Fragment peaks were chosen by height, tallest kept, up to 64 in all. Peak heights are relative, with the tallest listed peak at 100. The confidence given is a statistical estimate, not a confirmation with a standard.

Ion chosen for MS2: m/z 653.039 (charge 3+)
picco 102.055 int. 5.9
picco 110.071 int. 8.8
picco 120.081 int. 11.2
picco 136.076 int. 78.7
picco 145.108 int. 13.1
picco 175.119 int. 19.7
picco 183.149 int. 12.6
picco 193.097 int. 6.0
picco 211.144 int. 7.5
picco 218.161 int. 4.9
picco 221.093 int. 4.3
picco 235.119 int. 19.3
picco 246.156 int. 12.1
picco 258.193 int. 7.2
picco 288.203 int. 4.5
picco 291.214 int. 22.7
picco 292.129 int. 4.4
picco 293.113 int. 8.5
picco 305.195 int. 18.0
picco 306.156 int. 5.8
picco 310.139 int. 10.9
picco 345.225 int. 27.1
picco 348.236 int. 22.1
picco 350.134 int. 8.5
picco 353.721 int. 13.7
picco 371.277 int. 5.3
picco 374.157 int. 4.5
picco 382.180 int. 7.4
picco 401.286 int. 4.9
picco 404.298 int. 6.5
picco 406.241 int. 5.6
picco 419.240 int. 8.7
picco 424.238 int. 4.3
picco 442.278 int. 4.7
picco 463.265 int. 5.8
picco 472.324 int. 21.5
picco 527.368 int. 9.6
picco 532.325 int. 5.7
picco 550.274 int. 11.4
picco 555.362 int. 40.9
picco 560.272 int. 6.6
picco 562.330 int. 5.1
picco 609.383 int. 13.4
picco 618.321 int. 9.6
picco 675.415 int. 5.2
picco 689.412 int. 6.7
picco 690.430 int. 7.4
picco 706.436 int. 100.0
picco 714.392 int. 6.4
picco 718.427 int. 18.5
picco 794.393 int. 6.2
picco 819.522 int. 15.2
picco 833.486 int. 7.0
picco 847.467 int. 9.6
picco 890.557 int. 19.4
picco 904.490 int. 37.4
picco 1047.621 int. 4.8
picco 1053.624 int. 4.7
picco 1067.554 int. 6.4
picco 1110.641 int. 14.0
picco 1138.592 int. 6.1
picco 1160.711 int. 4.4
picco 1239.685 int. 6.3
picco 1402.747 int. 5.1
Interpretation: [iTRAQ4plex]-TVPIYEGYALPHAILR, 99%
Modified residues: an iTRAQ 4-plex tag on the N-terminus
Matched intensity: 79%
Bond coverage: 15 of 15
Fragment matches:
picco 102.055 int. 5.9 [imm(E)]
picco 110.071 int. 8.8 [imm(H)]
picco 120.081 int. 11.2 [unknown]
picco 136.076 int. 78.7 [imm(Y)]
picco 145.108 int. 13.1 [cleaved tag]
picco 175.119 int. 19.7 [y1]
picco 183.149 int. 12.6 [int. PI-CO]
picco 193.097 int. 6.0 [int. GY-CO]
picco 211.144 int. 7.5 [int. PI]
picco 218.161 int. 4.9 [a1]
picco 221.093 int. 4.3 [int. GY]
picco 235.119 int. 19.3 [int. PH]
picco 246.156 int. 12.1 [b1]
picco 258.193 int. 7.2 [unknown]
picco 288.203 int. 4.5 [y2]
picco 291.214 int. 22.7 [unknown]
picco 292.129 int. 4.4 [int. GYA]
picco 293.113 int. 8.5 [int. YE]
picco 305.195 int. 18.0 [y5++]
picco 306.156 int. 5.8 [int. PHA]
picco 310.139 int. 10.9 [unknown]
picco 345.225 int. 27.1 [b2]
picco 348.236 int. 22.1 [unknown]
picco 350.134 int. 8.5 [int. YEG]
picco 353.721 int. 13.7 [y6++]
picco 371.277 int. 5.3 [unknown]
picco 374.157 int. 4.5 [unknown]
picco 382.180 int. 7.4 [unknown]
picco 401.286 int. 4.9 [y3]
picco 404.298 int. 6.5 [unknown]
picco 406.241 int. 5.6 [unknown]
picco 419.240 int. 8.7 [int. ALPH]
picco 424.238 int. 4.3 [unknown]
picco 442.278 int. 4.7 [b3]
picco 463.265 int. 5.8 [unknown]
picco 472.324 int. 21.5 [y4]
picco 527.368 int. 9.6 [a4]
picco 532.325 int. 5.7 [int. PHAIL]
picco 550.274 int. 11.4 [unknown]
picco 555.362 int. 40.9 [b4]
picco 560.272 int. 6.6 [int. PIYEG]
picco 562.330 int. 5.1 [unknown]
picco 609.383 int. 13.4 [y5]
picco 618.321 int. 9.6 [unknown]
picco 675.415 int. 5.2 [unknown]
picco 689.412 int. 6.7 [y6-NH3]
picco 690.430 int. 7.4 [a5]
picco 706.436 int. 100.0 [y6]
picco 714.392 int. 6.4 [unknown]
picco 718.427 int. 18.5 [b5]
picco 794.393 int. 6.2 [unknown]
picco 819.522 int. 15.2 [y7]
picco 833.486 int. 7.0 [unknown]
picco 847.467 int. 9.6 [b6]
picco 890.557 int. 19.4 [y8]
picco 904.490 int. 37.4 [b7]
picco 1047.621 int. 4.8 [unknown]
picco 1053.624 int. 4.7 [y9]
picco 1067.554 int. 6.4 [b8]
picco 1110.641 int. 14.0 [y10]
picco 1138.592 int. 6.1 [b9]
picco 1160.711 int. 4.4 [unknown]
picco 1239.685 int. 6.3 [y11]
picco 1402.747 int. 5.1 [y12]

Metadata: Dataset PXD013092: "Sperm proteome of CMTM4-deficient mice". The sample comes from Mus musculus. Experimental condition: material: sperm; itraq mix: Cmtm4 knockout and wild type. Peptides were generated by digestion with trypsin. Spectrometer: Q Exactive.